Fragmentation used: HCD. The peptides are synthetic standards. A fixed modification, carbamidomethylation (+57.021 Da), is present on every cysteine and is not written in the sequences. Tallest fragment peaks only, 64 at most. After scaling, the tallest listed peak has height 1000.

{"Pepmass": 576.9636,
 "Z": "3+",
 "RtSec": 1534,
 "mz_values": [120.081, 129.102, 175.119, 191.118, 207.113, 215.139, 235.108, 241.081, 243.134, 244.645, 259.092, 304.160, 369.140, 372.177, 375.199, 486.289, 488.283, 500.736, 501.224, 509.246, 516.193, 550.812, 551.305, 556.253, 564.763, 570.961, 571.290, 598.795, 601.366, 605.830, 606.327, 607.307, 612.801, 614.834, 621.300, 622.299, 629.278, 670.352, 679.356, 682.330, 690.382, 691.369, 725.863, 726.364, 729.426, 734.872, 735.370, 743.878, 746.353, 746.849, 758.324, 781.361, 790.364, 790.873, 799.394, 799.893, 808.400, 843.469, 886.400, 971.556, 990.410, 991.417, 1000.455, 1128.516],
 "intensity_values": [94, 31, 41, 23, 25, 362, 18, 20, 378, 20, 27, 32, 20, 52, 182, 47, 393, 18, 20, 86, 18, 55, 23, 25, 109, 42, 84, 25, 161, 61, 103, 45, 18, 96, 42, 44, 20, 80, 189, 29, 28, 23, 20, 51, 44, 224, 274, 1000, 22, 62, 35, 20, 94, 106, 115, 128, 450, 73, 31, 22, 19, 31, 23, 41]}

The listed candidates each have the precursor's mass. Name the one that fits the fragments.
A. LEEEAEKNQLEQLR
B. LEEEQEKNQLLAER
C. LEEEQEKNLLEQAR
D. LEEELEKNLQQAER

Select B (LEEEQEKNQLLAER).

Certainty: high, 99%
Peak identities: 175.119 -> y1, 304.160 -> y2, 375.199 -> y3, 488.283 -> y4, 244.645 -> y4++, 601.366 -> y5, 729.426 -> y6, 843.469 -> y7, 971.556 -> y8, 486.289 -> y8++, 550.812 -> y9++, 614.834 -> y10++, 679.356 -> y11++, 743.878 -> y12++, 808.400 -> y13++, 243.134 -> b2, 372.177 -> b3, 501.224 -> b4, 629.278 -> b5, 758.324 -> b6, 1000.455 -> b8, 500.736 -> b8++, 1128.516 -> b9, 564.763 -> b9++, 621.300 -> b10++, 605.830 -> y10-H2O++, 606.327 -> y10-NH3++, 670.352 -> y11-H2O++, 734.872 -> y12-H2O++, 735.370 -> y12-NH3++, 799.394 -> y13-H2O++, 799.893 -> y13-NH3++, 556.253 -> b9-NH3++, 215.139 -> a2, 570.961 -> precursor-H2O+++, 571.290 -> precursor-NH3+++, 241.081 -> internal-EE-H2O, 259.092 -> internal-EE, 516.193 -> internal-EEEQ